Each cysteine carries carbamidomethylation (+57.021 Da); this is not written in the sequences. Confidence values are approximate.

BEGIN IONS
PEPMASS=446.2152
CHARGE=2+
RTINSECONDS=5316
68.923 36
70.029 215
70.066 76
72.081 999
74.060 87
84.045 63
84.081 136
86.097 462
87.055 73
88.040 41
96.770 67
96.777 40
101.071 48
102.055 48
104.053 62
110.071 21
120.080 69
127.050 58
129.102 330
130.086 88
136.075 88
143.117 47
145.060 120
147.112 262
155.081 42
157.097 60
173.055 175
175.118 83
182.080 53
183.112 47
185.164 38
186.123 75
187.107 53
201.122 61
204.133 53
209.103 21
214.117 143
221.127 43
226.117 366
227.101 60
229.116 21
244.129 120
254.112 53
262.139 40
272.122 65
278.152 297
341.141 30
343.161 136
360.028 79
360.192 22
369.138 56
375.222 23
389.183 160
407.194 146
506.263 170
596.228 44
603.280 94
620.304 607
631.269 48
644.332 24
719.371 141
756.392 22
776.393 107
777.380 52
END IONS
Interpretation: N[Deamidated]GVNVEMK - probable
Elemental formula: C36H62N10O14S
Precursor error: -1.0 ppm
Share of listed intensity explained: 66%
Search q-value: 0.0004
Observed mass: 890.416 Da
Residues the ladder does not order: none
Fragment ions:
72.081 → imm V
620.304 → y5
129.102 → y1-H2O
278.152 → y2
147.112 → y1
173.055 → b2
506.263 → y4
389.183 → y3-H2O
407.194 → y3
214.117 → internal VN
719.371 → y6
84.081 → imm K-NH3
343.161 → internal NVE
145.060 → a2
244.129 → a3
776.393 → y7
603.280 → y5-NH3
130.086 → y1-NH3
186.123 → internal VN-CO
87.055 → imm N
272.122 → b3
84.045 → imm E-H2O
104.053 → imm M
201.122 → internal VE-CO
157.097 → internal GV
369.138 → b4-NH3
254.112 → b3-H2O
102.055 → imm E
88.040 → a1
360.192 → y6++
229.116 → internal VE

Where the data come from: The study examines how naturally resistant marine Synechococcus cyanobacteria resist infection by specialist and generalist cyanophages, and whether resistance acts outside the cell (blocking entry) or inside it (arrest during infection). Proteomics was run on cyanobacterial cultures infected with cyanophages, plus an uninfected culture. Conditions of this sample: organism: Synechococcus; treatment: cyanophage infection. Digestion protease: trypsin. The measurements used Q Exactive as the mass spectrometer and HCD for fragmentation.